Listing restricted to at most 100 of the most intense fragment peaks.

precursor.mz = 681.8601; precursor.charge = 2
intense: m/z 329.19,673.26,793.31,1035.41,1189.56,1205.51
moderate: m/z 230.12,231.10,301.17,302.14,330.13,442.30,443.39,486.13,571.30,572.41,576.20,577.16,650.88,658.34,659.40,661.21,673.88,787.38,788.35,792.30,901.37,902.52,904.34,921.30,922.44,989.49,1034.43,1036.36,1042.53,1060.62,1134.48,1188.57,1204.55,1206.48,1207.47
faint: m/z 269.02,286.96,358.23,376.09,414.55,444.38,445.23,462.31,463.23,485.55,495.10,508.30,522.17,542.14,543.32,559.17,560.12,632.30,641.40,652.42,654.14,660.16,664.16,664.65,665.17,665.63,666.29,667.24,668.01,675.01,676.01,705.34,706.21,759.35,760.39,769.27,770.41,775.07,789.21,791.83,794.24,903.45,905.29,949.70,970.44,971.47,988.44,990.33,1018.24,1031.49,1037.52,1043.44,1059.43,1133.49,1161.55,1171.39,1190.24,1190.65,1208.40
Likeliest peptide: [TMT6plex]-VIESENSAER (prob. 0.99)
Modifications: a TMT 6/10/11-plex tag on the N-terminus
Molecular formula: C53[13C]4H96N15[15N]O22
Monoisotopic mass: 1361.6990 Da
Error: +4.9 ppm
Share of listed intensity explained: 30%
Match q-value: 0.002
Protein: Small ribosomal subunit protein bS1 (rpsA, P0AG69)
Observed mass: 1361.706 Da
Termini: one end was not made by the enzyme
Order taken from the database: none
Matched peaks: 301.17 [a1]; 329.19 [b1]; 442.30 [b2]; 462.31 [y4]; 543.32 [a3]; 559.17 [y5-NH3]; 571.30 [b3]; 576.20 [y5]; 658.34 [b4]; 673.26 [precursor-H2O^2]; 705.34 [y6]; 787.38 [b5]; 792.30 [y7]; 901.37 [b6]; 904.34 [y8-NH3]; 905.29 [y8-NH3+i]; 921.30 [y8]; 970.44 [b7-H2O]; 971.47 [b7-NH3]; 988.44 [b7]; 1034.43 [y9]; 1042.53 [b8-NH3]; 1043.44 [b8-NH3+i]; 1059.43 [b8]; 1188.57 [b9]

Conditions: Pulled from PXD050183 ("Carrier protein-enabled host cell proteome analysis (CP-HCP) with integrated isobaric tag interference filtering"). Taxonomy: Escherichia coli. Recorded for this sample: strain: DH5-alpha; material: cell lysate digest; medium: LB broth. Cleavage enzyme: trypsin. Data were collected with CID fragmentation on Orbitrap Fusion. Fragments were measured at unit resolution, so match them within 0.5 m/z.